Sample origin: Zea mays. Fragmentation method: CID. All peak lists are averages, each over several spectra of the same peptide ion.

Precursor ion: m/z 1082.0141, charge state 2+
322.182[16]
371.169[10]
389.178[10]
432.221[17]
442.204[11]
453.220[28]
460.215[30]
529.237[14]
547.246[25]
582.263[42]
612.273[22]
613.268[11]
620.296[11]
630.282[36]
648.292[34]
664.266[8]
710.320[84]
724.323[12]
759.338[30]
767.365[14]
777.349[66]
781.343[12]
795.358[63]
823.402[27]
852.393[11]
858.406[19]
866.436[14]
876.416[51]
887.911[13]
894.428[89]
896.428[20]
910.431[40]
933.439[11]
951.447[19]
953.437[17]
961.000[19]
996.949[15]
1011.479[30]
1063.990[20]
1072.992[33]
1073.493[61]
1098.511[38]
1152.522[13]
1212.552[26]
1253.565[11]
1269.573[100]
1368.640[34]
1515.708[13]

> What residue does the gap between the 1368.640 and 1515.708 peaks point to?
Observed difference: 147.068. Matching residue: phenylalanine (F). Residue mass: 147.068.

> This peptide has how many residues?
A total of 20 residues.

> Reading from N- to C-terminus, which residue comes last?
That is arginine (R).

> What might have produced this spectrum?
GLSMASTFVGNSTSIQEMFR
Confidence in the match: confident
Runners-up: none close

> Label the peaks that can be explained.
322.18 → y(2)
371.17 → b(4)-18
389.18 → b(4)
432.22 → a(5)
442.20 → b(5)-18
453.22 → y(3)
460.22 → b(5)
529.24 → b(6)-18
547.25 → b(6)
582.26 → y(4)
620.30 → a(7)
630.28 → b(7)-18
648.29 → b(7)
710.32 → y(5)
767.37 → a(8)
777.35 → b(8)-18
795.36 → b(8)
823.40 → y(6)
852.39 → y(15)^2
866.44 → a(9)
876.42 → b(9)-18
887.91 → y(16)^2
894.43 → b(9)
910.43 → y(7)
933.44 → b(10)-18
951.45 → b(10)
953.44 → y(17)^2
996.95 → y(18)^2
1011.48 → y(8)
1072.99 → precursor-18^2
1073.49 → precursor-17^2
1098.51 → y(9)
1152.52 → b(12)
1212.55 → y(10)
1253.57 → b(13)
1269.57 → y(11)
1368.64 → y(12)
1515.71 → y(13)

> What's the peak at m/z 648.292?
m/z 648.292 represents b(7), namely the first 7 residues (GLSMAST), charge 1+.

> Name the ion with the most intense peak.
The peak at m/z 1269.573 comes from y(11), that is, the last 11 residues (GNSTSIQEMFR), charge 1+.

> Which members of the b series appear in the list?
b4, b5, b6, b7, b8, b9, b10, b12 and b13.